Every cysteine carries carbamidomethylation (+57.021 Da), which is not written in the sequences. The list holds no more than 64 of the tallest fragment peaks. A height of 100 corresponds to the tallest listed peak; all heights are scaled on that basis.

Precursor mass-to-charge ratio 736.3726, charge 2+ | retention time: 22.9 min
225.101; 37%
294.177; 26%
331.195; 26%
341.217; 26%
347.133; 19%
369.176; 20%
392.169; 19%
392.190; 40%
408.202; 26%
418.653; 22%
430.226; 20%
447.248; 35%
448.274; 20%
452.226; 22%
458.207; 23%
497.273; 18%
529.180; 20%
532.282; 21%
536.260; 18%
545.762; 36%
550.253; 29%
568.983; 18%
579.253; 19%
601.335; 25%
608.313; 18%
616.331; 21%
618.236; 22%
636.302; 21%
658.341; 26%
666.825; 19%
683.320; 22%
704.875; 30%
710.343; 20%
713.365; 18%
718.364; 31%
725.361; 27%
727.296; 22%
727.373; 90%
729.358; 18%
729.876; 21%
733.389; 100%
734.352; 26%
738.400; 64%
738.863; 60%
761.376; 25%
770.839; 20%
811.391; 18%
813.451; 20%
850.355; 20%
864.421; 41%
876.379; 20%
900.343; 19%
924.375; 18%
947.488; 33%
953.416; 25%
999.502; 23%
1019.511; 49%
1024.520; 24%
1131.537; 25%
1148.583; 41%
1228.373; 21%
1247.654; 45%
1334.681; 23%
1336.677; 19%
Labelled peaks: y8 = 864.421, y11 = 1148.583, y12 = 1247.654, y13 = 1334.681, b2 = 225.101, b4 = 452.226, b6 = 608.313, b10 = 1024.520, y4-H2O = 430.226, y11-NH3 = 1131.537, parent-H2O++ = 727.373
Proposed peptide: HSVQGVSITDETAK [fairly high, 90%]
Formula: C61H102N18O24
Error: -0.5 ppm
Bonds covered: 6 of 13
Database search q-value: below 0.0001
Order not shown by the fragments: G5-V6, S7-D10, E11-K14

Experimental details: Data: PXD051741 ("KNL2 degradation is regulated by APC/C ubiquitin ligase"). Biological source: Arabidopsis thaliana. Sample conditions: extract: IgG bead affinity purification, in-gel tryptic digest. Protease used: trypsin. The instrument in this experiment was maXis.